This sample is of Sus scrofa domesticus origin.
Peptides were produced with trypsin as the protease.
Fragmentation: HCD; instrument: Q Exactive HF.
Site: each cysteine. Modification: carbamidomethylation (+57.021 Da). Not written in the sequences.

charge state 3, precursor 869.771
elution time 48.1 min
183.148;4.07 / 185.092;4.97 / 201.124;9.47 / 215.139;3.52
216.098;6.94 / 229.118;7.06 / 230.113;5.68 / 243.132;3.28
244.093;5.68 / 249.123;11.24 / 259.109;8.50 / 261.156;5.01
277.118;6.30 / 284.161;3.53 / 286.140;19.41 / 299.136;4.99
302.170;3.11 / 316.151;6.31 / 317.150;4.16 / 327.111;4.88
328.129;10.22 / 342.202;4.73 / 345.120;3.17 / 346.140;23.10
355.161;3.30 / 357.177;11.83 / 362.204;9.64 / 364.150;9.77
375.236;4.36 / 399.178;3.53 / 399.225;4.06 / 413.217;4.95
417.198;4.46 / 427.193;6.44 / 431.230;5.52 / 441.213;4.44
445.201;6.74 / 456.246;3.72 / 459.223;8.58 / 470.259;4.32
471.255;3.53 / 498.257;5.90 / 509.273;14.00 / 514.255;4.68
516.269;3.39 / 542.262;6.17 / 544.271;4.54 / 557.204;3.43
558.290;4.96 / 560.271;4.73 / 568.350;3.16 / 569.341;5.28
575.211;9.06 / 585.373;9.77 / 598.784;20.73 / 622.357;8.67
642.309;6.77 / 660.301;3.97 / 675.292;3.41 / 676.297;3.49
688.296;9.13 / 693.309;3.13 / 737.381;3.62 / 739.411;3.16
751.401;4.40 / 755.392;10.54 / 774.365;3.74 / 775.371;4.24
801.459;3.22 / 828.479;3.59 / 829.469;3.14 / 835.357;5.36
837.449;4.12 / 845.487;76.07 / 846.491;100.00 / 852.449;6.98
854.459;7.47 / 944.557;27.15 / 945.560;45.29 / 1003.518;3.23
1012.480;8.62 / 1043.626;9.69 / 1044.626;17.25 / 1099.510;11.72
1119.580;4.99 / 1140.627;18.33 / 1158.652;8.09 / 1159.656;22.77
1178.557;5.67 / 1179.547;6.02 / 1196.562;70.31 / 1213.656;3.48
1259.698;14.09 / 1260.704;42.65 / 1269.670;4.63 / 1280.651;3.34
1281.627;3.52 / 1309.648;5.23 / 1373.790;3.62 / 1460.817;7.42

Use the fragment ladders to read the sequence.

Precursor m/z = 869.771, charge = 3+, neutral mass = 2606.291 Da.

y series, C-terminal residue first, counted from water plus a proton (19.018):
y2 261.156: +242.138 = a gap consistent with E + L/I, or K + N
y3 362.204: +101.048 = T
y4 509.273: +147.069 = F
y5 622.357: +113.084 = L/I
y6 751.401: +129.044 = E
y7 852.449: +101.048 = T
y8 1012.480: +160.031 = C(+57.02)
y9 1099.510: +87.030 = S
y10 1196.562: +97.052 = P
y11 1309.648: +113.086 = L/I
Taking the last y ion from MH+ leaves 1297.65 = an unread stretch

b ladder, read from the N-terminal end, beginning with a proton (1.007):
b(n) 286.140: +285.133 = a gap consistent with E + R, or V + W
b(n) 399.225: +113.085 = L/I
b(n) 514.255: +115.030 = D
b(n) 642.309: +128.054 = Q
b(n) 755.392: +113.083 = L/I
b(n) 854.459: +99.067 = V

The complement of y 1309.648 lies 444.20 from b 854.459: an unread stretch

These steps get as far as <gap 285.133>LDQLV<gap 444.20>LPSCTELFT<gap 242.138>, leaving the gaps open. L = Leu or Ile.

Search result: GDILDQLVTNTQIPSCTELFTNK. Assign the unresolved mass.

The gap of 285.133 is GDI, calculated 285.132.
The gap of 444.20 is TNTQ, calculated 444.197.
The gap of 242.138 is NK, calculated 242.138.
Calculated mass 2606.290 Da; observed 2606.291 Da.

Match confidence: confident
Explained peaks:
1196.562: y10
598.784: y10++
286.140: b3
509.273: y4
357.177: int. LDQ
1099.510: y9
755.392: b7
362.204: y3
688.296: int. PSCTEL
575.211: int. PSCTE
622.357: y5
1012.480: y8
854.459: b8
852.449: y7
642.309: b6
445.201: int. TNTQ
1179.547: y10-NH3
1178.557: y10-H2O
1309.648: y11
261.156: y2
327.111: int. PSC-H2O
342.202: int. DIL
514.255: b5
751.401: y6
470.259: int. ILDQ
399.225: b4
456.246: int. DQLV
737.381: b7-H2O
1281.627: b12-NH3
1280.651: b12-H2O
345.120: int. PSC